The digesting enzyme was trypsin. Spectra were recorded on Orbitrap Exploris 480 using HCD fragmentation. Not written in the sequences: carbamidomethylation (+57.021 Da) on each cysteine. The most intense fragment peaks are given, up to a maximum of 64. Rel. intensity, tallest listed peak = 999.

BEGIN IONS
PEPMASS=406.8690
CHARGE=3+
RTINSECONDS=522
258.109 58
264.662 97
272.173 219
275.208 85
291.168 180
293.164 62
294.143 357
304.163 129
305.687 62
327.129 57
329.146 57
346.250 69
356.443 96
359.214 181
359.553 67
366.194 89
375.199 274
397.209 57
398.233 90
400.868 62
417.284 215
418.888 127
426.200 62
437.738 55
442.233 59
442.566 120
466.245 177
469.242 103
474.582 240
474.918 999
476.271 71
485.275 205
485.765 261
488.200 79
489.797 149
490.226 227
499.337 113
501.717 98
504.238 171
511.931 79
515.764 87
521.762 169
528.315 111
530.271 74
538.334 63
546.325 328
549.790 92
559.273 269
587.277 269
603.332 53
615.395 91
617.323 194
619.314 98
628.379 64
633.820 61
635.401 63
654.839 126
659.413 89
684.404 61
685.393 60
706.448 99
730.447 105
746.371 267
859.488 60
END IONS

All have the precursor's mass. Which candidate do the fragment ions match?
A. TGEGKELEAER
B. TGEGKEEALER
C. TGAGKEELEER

Option A. Counting the matched b and y ions gives 8 for A, 6 for B and 2 for C.

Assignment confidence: almost certain, 99%
Ion assignments: y_3 = 375.20 | y_10(2+) = 559.27 | y_6 = 746.37 | y_5 = 617.32 | y_8(2+) = 466.25 | y_4 = 504.24 | y_9-H2O(2+) = 521.76 | y_2 = 304.16 | precursor-H2O(3+) = 400.87 | b_4-H2O = 327.13 | y_7(2+) = 437.74
Probably mixed in: TEQEAIEAAKK [z=3] - y_2 = 275.21 | y_4 = 417.28 | b_4 = 488.20 | y_5 = 546.33 | y_6 = 659.41 | y_7 = 730.45 | y_8 = 859.49